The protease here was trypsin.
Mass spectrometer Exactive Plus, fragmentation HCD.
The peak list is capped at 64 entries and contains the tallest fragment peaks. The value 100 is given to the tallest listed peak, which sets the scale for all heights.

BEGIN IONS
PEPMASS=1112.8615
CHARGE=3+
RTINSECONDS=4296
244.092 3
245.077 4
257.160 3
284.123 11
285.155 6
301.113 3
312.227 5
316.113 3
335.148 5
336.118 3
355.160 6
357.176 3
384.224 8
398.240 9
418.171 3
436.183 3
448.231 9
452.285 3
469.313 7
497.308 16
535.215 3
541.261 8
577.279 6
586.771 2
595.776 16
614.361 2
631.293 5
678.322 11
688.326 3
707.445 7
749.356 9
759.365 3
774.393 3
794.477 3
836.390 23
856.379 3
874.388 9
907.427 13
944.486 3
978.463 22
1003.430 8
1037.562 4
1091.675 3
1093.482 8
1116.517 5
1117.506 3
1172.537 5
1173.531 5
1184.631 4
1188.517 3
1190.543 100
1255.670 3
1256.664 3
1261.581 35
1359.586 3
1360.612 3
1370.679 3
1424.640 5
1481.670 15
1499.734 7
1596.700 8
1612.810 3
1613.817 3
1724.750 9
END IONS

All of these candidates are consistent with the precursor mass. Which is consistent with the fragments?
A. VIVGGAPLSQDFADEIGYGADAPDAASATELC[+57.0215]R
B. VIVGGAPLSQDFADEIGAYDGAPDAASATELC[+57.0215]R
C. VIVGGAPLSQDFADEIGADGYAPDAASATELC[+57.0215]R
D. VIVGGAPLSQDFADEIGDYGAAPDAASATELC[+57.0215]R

C. Count the b and y ions that match: 24 for A, 25 for B, 27 for C and 24 for D.

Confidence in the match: confident, 99%
Peak labels: 244.092 = internal-QD, 245.077 = internal-DE, 284.123 = internal-APD, 285.155 = internal-VGGA, 301.113 = internal-GADG, 312.227 = b3, 316.113 = internal-ADE, 335.148 = y2, 336.118 = internal-DGY, 355.160 = internal-APDA, 357.176 = internal-IGAD, 448.231 = y3, 469.313 = a6, 497.308 = b6, 541.261 = internal-PLSQD, 577.279 = y4, 586.771 = y11-H2O²⁺, 595.776 = y11²⁺, 631.293 = y12²⁺, 678.322 = y5, 688.326 = internal-PLSQDF, 707.445 = b8, 749.356 = y6, 794.477 = b9, 836.390 = y7, 907.427 = y8, 978.463 = y9, 1037.562 = b11, 1093.482 = y10, 1172.537 = y11-H2O, 1173.531 = y11-NH3, 1184.631 = b12, 1190.543 = y11, 1255.670 = b13, 1256.664 = b13 13C, 1261.581 = y12, 1370.679 = b14, 1424.640 = y13, 1481.670 = y14, 1499.734 = b15, 1596.700 = y15, 1612.810 = b16, 1613.817 = b16 13C, 1724.750 = y17